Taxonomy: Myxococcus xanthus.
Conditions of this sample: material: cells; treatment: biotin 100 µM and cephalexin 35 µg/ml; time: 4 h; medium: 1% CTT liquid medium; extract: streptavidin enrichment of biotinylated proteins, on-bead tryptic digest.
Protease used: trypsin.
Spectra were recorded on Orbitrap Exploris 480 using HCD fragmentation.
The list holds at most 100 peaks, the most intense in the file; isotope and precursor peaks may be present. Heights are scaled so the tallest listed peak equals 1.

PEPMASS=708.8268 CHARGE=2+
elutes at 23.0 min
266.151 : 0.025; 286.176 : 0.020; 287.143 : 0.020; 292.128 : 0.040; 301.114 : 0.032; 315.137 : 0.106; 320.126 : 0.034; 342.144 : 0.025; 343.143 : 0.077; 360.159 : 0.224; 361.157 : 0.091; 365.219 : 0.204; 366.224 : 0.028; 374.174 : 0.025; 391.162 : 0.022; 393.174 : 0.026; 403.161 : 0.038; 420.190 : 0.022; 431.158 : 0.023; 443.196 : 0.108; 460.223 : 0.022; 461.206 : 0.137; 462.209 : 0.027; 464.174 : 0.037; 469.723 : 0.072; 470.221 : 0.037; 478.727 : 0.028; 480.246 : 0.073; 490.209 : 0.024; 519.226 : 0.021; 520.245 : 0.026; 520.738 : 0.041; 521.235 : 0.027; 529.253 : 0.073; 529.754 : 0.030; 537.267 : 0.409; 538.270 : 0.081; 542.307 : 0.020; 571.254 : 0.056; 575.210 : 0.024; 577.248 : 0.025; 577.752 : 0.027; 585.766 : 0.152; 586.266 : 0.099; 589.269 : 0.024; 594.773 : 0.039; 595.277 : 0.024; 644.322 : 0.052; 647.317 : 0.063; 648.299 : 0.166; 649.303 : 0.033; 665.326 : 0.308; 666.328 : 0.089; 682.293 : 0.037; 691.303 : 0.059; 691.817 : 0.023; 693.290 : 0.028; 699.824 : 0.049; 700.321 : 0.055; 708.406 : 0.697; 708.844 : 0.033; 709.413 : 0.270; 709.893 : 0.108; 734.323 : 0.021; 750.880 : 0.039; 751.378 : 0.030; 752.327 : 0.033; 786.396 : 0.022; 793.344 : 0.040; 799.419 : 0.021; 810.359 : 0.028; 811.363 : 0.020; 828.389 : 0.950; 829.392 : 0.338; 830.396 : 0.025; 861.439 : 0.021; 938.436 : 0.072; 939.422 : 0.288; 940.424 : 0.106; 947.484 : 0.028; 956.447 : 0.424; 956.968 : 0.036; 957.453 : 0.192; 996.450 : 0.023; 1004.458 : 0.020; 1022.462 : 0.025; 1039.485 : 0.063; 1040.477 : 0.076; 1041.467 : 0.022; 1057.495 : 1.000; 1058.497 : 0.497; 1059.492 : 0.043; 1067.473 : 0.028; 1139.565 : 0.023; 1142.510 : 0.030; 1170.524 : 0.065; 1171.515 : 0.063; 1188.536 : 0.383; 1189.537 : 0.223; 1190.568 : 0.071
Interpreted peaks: int. QY 292.128, int. QGD 301.114, int. GDF 320.126, int. MTQ-18 343.143, b3 360.159, int. MTQ 361.157, y3 365.219, y3 M+1 366.224, int. GDFA 391.162, int. TQY 393.174, int. QYQ 420.190, b4-18 443.196, b4 461.206, b4 M+1 462.209, int. YQGD 464.174, y8-18^2+ 469.723, y8-18^2+ M+1 470.221, y8^2+ 478.727, y4 480.246, y5-17 520.245, y9-17^2+ 520.738, int. TQYQ 521.235, y9^2+ 529.253, y9^2+ M+1 529.754, y5 537.267, y5 M+1 538.270, b5-18 571.254, y10-18^2+ 585.766, y10-18^2+ M+1 586.266, b5 589.269, y10^2+ 594.773, y10^2+ M+1 595.277, y6-18 647.317, y6-17 648.299, y6-17 M+1 649.303, y6 665.326, y6 M+1 666.328, precursor-18^2+ 699.824, precursor-17^2+ 700.321, b6-18 734.323, b6 752.327, y7 828.389, y7 M+1 829.392, y7 M+2 830.396, y8-18 938.436, y8-17 939.422, y8-17 M+1 940.424, y8 956.447, y8 M+1 957.453, y9-18 1039.485, y9-17 1040.477, y9 1057.495, y9 M+1 1058.497, y9 M+2 1059.492, y10-18 1170.524, y10 1188.536, y10 M+1 1189.537
Sequences that fit:
* DLMTQYQGDFAK (secure)
PTMs: none
Elemental formula: C62H93N15O21S
Calculated mass: 1415.6391 Da
Precursor error: -0.0 ppm
Share of listed intensity explained: 77%
Taxon: Myxococcus xanthus
Residues whose order the peaks leave open: D1-L2, F10-K12